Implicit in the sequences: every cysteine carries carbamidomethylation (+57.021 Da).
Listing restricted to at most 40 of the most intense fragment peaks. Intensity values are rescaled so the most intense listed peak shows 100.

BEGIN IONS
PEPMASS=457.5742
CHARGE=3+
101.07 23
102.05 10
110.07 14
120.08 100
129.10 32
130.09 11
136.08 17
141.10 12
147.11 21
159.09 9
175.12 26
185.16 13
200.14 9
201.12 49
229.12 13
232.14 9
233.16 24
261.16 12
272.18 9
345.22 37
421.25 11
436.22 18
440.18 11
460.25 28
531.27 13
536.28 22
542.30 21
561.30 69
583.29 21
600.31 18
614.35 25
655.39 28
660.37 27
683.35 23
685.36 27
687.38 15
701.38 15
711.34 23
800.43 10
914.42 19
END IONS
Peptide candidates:
1. KSGYFQVTDLGR - confident
Modifications: none
Monoisotopic mass: 1369.6990 Da
Explained intensity: 54%
Measured neutral mass: 1369.701 Da
Matched peaks: imm(Q) = 101.07 | imm(F) = 120.08 | imm(Y) = 136.08 | y1 = 175.12 | int. VT = 201.12 | int. DL = 229.12 | y2 = 232.14 | y3 = 345.22 | b4 = 436.22 | y4 = 460.25 | y5 = 561.30 | b5 = 583.29 | y6 = 660.37 | a6 = 683.35 | b6 = 711.34

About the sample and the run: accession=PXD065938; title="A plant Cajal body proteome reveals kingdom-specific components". Sample species: Nicotiana benthamiana. Recorded for this sample: material: leaf nuclear fractions and isolated Cajal bodies; extract: fluorescence-activated sorted nuclei and particles, crosslink reversed; method: label-free, Orbitrap Exploris 480, top20 HCD; pooled peak list. Proteins were digested with trypsin. Multiply charged fragments may be listed at their singly charged m/z, since the data were charge-deconvoluted.